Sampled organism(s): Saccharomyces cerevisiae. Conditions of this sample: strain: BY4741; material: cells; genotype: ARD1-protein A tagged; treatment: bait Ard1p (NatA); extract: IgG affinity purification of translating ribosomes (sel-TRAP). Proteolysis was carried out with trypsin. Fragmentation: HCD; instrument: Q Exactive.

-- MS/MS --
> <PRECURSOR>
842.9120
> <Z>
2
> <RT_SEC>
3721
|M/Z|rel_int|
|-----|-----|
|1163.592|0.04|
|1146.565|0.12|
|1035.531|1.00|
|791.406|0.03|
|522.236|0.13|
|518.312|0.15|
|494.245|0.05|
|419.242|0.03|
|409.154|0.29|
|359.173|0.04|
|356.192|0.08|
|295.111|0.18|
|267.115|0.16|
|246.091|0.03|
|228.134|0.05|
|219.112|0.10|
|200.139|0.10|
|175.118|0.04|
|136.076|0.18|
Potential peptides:
* YMNLQPFGTDVMLR (firm)
Modifications: none; Explained intensity: 96%; Bond coverage: 8 of 13; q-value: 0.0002; Species: Saccharomyces cerevisiae; Neutral mass: 1683.809 Da
Annotation: y1 = 175.12, y3 = 419.24, y4 = 518.31, y7 = 791.41, y9 = 1035.53, y10 = 1163.59, b2 = 295.11, b3 = 409.15, b4 = 522.24, y10-NH3 = 1146.57, a2 = 267.12, a4 = 494.25, int. NL-CO = 200.14, int. NL = 228.13, int. MN = 246.09, int. NLQ = 356.19, int. MNL = 359.17, imm(Y) = 136.08